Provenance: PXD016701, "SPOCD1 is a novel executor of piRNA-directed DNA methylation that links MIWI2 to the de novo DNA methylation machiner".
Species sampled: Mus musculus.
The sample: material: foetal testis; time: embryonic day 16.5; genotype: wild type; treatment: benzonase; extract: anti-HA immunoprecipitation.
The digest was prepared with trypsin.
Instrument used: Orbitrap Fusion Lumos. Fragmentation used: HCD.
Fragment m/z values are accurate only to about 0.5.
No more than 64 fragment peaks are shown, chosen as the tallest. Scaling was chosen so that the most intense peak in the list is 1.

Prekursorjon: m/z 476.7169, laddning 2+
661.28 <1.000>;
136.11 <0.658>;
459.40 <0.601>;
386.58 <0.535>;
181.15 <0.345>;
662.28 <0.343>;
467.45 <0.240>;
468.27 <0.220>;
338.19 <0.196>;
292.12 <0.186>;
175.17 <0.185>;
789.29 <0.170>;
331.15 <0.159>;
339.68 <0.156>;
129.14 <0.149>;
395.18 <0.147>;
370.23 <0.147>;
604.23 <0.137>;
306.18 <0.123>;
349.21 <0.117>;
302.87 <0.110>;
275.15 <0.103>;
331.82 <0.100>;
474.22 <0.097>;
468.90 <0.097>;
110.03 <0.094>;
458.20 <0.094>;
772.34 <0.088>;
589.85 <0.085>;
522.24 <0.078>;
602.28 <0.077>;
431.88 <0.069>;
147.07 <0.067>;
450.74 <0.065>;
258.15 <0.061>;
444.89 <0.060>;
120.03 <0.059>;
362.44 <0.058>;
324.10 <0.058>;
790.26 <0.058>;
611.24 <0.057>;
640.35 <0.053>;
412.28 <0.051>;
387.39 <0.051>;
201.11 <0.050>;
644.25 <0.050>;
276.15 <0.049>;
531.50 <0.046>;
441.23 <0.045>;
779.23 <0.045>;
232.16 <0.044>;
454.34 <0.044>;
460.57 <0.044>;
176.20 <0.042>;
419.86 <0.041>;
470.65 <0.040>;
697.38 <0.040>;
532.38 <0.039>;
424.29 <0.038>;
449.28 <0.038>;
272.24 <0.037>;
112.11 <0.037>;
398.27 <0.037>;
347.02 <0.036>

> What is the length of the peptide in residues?
The peptide is 7 residues long.

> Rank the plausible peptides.
YQGHEYR - 99%

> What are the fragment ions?
175.17 y1, 338.19 y2, 604.23 y4, 302.87 y4++, 661.28 y5, 789.29 y6, 395.18 y6++, 292.12 b2, 349.21 b3, 449.28 y3-H2O, 644.25 y5-NH3, 772.34 y6-NH3, 275.15 b2-NH3, 458.20 a4, 331.15 b3-H2O or y5++, 110.03 imm(H), 662.28 y5 M+1, 790.26 y6 M+1